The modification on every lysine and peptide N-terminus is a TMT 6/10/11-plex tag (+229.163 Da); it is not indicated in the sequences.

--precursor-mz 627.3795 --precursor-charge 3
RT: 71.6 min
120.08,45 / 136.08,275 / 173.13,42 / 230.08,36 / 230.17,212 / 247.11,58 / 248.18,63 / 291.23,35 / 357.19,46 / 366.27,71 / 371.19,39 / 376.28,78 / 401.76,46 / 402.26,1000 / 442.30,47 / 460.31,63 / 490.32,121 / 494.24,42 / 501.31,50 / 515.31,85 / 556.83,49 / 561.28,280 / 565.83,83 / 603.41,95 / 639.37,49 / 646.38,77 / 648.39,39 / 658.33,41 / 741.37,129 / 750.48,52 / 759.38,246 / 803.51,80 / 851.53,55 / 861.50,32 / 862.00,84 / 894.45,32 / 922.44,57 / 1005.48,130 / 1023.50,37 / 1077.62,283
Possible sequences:
* KTDPETFLNK (confidence 0.99)
PTMs: only the fixed ones
Molecular formula: C77[13C]12H145N16[15N]3O24
Calculated monoisotopic mass: 1879.1023 Da
Precursor mass error: +7.6 ppm
Explained intensity: 52%
Bond coverage: 6 of 9
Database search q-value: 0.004
Source protein: EF-hand calcium-binding domain-containing protein 7 (EFCAB7, A8K855)
Species: Homo sapiens
Measured neutral mass: 1879.117 Da
Order not fixed by the main ion series: K1-D3, P4-E5
Ions assigned:
* 120.08 = F immonium
* 230.17 = tag ion
* 376.28 = y1
* 402.26 = b3++
* 490.32 = y2
* 515.31 = b5++
* 556.83 = b6-H2O++
* 565.83 = b6++
* 603.41 = y3
* 639.37 = b7++
* 750.48 = y4
* 803.51 = b3
* 851.53 = y5
* 1077.62 = y7

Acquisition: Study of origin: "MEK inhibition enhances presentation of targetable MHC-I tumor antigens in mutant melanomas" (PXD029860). The sample comes from Homo sapiens. Sample details: strain: SK-MEL-28; material: melanoma cells. Cleavage enzyme: trypsin. The measurements used Orbitrap Exploris 480 as the mass spectrometer and HCD for fragmentation.